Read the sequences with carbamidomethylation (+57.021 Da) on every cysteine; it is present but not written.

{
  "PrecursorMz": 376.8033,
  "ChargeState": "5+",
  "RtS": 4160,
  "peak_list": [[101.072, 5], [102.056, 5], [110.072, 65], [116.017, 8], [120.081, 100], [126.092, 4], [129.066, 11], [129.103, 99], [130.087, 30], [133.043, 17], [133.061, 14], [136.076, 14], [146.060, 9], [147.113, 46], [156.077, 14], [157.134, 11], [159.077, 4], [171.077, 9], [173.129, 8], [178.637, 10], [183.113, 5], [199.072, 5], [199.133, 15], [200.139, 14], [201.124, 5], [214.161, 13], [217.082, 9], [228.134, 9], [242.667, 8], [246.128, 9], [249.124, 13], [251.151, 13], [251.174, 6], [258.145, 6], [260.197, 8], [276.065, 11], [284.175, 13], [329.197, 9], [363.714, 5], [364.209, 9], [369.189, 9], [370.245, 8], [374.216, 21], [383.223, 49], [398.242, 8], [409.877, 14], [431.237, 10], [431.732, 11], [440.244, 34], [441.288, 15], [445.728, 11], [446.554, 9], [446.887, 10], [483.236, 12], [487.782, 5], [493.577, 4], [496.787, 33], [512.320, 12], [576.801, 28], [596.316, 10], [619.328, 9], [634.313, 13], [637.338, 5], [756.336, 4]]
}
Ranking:
* AKALGATDCLNPRDLHK (confident)
Mods: only the fixed ones
Elemental formula: C79H134N26O25S
Monoisotopic mass: 1878.9734 Da
Bond coverage: 11 of 16
Neutral mass: 1878.980 Da
Residues whose order the peaks leave open: A1-K2, A3-G5, P12-D14
Interpreted peaks:
ion	m/z
internal GA-CO	101.072
imm H	110.072
internal GA	129.066
y1-H2O	129.103
y1-NH3	130.087
imm C(cam)	133.043
y1	147.113
b2-NH3	183.113
internal TD-H2O	199.072
y3++	199.133
b2	200.139
internal TD	217.082
internal LN	228.134
internal LH	251.151
internal DC	276.065
y2	284.175
internal PRD	369.189
internal KALG	370.245
y6-H2O++	374.216
y6++	383.223
y7-H2O++	431.237
y7-NH3++	431.732
y7++	440.244
b5	441.288
y8-H2O++	487.782
y8++	496.787
b6	512.320
y9++	576.801
internal PRDLH	619.328
y10++	634.313

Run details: organism=Homo sapiens. Experimental condition: method: Q Exactive, LC-MS/MS. Digestion: trypsin. Frag. method: HCD.